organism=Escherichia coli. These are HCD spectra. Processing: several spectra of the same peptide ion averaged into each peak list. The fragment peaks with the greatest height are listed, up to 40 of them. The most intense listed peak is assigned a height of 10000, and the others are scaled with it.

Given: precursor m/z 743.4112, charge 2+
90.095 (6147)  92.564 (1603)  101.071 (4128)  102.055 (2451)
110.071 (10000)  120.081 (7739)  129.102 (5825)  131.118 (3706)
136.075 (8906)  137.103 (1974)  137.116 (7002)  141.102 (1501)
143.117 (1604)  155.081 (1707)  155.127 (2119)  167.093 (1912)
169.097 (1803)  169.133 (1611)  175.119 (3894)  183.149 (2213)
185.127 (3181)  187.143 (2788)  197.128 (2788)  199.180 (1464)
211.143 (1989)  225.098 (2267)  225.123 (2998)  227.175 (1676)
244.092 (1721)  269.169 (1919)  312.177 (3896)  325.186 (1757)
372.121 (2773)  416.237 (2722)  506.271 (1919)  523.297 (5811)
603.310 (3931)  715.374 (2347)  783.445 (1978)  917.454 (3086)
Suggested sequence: IQLTIGAGQSTFGGK[Label:13C(6)15N(2)] (good, 90%)
Elemental formula: C59[13C]6H108N16[15N]2O21 | Source protein: Multicopper oxidase CueO (cueO, P36649) | Protein's organism: Escherichia coli | Residues whose order the peaks leave open: I1-I5, G6-T11
Peak assignments: 101.071: Imm-Q | 120.081: Imm-F | 137.116: y1-H2O | 155.127: y1 | 225.123: b2-NH3 | 269.169: y3 | 416.237: y4 | 715.374: y7-NH3 | 917.454: y10